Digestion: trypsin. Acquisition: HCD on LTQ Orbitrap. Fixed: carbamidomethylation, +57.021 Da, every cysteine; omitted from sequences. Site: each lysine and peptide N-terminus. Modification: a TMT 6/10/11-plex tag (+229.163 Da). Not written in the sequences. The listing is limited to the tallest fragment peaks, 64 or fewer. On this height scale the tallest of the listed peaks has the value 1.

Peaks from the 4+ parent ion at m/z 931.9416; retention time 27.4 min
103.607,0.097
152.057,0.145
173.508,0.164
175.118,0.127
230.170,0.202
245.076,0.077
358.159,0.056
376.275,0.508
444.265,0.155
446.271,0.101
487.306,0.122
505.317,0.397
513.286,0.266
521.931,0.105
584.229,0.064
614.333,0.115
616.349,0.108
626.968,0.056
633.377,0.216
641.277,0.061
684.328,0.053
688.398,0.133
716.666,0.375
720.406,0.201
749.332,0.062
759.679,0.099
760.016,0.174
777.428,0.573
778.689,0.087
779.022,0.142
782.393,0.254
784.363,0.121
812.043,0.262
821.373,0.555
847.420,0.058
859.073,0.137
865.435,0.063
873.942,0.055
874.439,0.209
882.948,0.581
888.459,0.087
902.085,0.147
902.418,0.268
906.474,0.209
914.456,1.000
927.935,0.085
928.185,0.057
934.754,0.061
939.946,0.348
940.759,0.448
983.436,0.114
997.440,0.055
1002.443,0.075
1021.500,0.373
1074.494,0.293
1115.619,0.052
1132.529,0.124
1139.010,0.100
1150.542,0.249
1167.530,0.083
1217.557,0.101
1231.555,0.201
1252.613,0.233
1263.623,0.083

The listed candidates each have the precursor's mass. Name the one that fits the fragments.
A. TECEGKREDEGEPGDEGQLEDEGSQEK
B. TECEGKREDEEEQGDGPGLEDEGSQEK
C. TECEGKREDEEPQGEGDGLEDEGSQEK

A - TECEGKREDEGEPGDEGQLEDEGSQEK.

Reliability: 99%
Ion assignments: cleaved tag 230.17; int. ED 245.08; int. LED 358.16; y1+ 376.28; y2-H2O+ 487.31; y2+ 505.32; b9+++ 521.93; int. PGDEGQ 584.23; y3-NH3+ 616.35; b12+++ 626.97; y3+ 633.38; b15+++ 716.67; y4+ 720.41; b4+ 749.33; b16+++ 759.68; b16+++ 13C 760.02; y5+ 777.43; b17+++ 778.69; b17+++ 13C 779.02; b9++ 782.39; b18+++ 821.37; b19+++ 859.07; y6-H2O+ 888.46; b20+++ 902.09; b20+++ 13C 902.42; y6+ 906.47; b12++ 939.95; b22+++ 983.44; b23+++ 1002.44; y7+ 1021.50; b15++ 1074.49; y8-H2O+ 1132.53; b16++ 1139.01; y8+ 1150.54; b17++ 1167.53; b18++ 1231.56; y9+ 1263.62